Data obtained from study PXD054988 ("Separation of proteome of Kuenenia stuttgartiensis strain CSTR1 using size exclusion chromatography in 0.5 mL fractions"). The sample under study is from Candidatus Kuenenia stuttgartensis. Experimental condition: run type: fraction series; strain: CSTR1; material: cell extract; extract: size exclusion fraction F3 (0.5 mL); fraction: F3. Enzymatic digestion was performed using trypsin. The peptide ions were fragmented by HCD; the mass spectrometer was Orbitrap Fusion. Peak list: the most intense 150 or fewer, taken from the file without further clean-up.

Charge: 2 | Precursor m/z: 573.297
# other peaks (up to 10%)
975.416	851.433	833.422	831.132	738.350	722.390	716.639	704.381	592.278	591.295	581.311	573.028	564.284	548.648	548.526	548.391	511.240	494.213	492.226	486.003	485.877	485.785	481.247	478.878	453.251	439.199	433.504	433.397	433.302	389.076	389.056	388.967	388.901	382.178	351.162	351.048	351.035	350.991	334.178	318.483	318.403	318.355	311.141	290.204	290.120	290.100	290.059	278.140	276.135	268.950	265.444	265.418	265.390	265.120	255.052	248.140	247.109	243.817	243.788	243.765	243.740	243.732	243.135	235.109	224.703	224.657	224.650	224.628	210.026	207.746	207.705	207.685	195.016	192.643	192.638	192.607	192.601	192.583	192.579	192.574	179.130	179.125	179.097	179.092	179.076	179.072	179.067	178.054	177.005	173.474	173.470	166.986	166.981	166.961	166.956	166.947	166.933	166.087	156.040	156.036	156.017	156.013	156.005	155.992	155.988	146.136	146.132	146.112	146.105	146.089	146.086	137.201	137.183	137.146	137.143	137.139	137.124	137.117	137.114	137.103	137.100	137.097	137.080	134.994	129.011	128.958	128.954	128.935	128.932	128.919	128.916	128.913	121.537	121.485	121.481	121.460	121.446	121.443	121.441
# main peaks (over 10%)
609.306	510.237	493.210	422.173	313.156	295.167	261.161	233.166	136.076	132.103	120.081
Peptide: QFYAVIEYL
Reliability: almost certain
Modified residues: none
Molecular formula: C57H80N10O15
Monoisotopic mass: 1144.5805 Da
Matched intensity: 44%
Protein match: Hypothetical (Diheme) protein (KsCSTR_07890, Q1PZE6)
Organism: Kuenenia stuttgartiensis
Measured neutral mass: 1144.579 Da
Specificity: one end was not made by the enzyme
Stretches of unproven order: Q1-F2
Matched peaks: 136.08 = immonium Y | 295.17 = y2 | 132.10 = y1 | 609.31 = b5 | 493.21 = b4-NH3 | 120.08 = immonium F | 510.24 = b4 | 422.17 = b3-NH3 | 439.20 = b3 | 382.18 = FYA internal | 592.28 = b5-NH3 | 492.23 = b4-H2O | 591.30 = b5-H2O | 722.39 = b6 | 276.14 = b2 | 481.25 = FYAV internal | 243.14 = IE internal | 851.43 = b7 | 833.42 = b7-H2O | 334.18 = YAV internal | 581.31 = a5 | 248.14 = a2 | 137.08 = immonium Y isotope | 235.11 = YA internal | 494.21 = b4-NH3 isotope | 704.38 = b6-H2O | 311.14 = FY internal | 511.24 = b4 isotope